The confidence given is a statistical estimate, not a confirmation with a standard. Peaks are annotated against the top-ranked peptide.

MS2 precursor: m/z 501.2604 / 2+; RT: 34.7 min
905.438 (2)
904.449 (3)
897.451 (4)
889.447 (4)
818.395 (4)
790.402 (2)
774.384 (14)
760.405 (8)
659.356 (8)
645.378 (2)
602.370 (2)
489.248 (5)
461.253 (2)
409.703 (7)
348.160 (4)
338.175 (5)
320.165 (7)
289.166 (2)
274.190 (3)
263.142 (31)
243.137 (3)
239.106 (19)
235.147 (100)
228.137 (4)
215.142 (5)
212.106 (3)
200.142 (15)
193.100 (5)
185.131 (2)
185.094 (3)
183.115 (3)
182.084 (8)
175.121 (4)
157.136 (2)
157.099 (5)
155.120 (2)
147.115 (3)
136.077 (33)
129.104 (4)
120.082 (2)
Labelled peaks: y1 = 175.121, a2 = 200.142, b2 = 228.137, y2 = 289.166, y4 = 489.248, y6 = 659.356, y7 = 774.384
Candidates:
1) NLDGLAENR 99%
Modified residues: none
Precursor error: +12.4 ppm
Explained intensity: 15%
Cleavages seen: 5 of 8
Measured neutral mass: 1000.506 Da

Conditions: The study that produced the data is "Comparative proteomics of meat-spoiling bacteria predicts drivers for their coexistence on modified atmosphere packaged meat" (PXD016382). The sample was digested using trypsin. The mass spectrometer used was Q Exactive HF-X, with HCD as the fragmentation method.